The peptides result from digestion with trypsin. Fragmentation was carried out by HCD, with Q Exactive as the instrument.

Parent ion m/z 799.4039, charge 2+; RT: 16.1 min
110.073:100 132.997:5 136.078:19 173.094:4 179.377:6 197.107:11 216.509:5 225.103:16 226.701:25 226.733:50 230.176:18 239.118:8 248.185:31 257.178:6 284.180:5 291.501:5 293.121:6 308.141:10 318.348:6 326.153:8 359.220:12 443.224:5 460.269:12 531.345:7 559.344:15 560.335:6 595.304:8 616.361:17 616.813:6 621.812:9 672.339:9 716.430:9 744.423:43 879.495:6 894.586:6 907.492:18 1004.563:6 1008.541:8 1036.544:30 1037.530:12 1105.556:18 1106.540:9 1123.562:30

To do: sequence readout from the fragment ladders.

The uncharged mass of the precursor at m/z 799.4039 (2+) is 1596.793 Da.

The b ions, taken from the N-terminus, build up from a proton (1.007):
b1 359.220: +358.213 = E with the terminal +229.16
b2 460.269: +101.049 = T
b3 559.344: +99.075 = V
b4 616.361: +57.017 = G
b5 744.423: +128.062 = Q
b6 907.492: +163.069 = Y
b7 1036.544: +129.052 = E
b8 1123.562: +87.018 = S
Subtract the last b ion from the whole peptide (MH+, less water): 456.23 = a stretch that the mass alone does not identify

Combined: (+229.16)-ETVGQYES[456.23]. These steps give only the mass of each gap.

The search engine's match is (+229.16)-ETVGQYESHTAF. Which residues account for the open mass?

456.23 Da is HTAF, whose residues add up to 456.212.
Calculated mass 1596.762 Da; observed 1596.793 Da.

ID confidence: 0.99
What each peak is: 110.07 is imm H; 744.42 is b(5); 1123.56 is b(8); 1036.54 is b(7); 136.08 is imm Y; 1105.56 is b(8)-H2O; 907.49 is b(6); 230.18 is cleaved tag; 616.36 is b(4); 225.10 is internal SH; 559.34 is b(3); 359.22 is b(1); 460.27 is b(2); 1037.53 is b(7)+i; 197.11 is internal SH-CO; 308.14 is internal SHT-H2O; 672.34 is b(10)-H2O²⁺; 1106.54 is b(8)-NH3; 621.81 is b(9)-H2O²⁺; 716.43 is a(5); 239.12 is internal HT; 1008.54 is a(7); 326.15 is internal SHT; 531.35 is a(3); 879.50 is a(6); 293.12 is internal YE; 173.09 is internal TA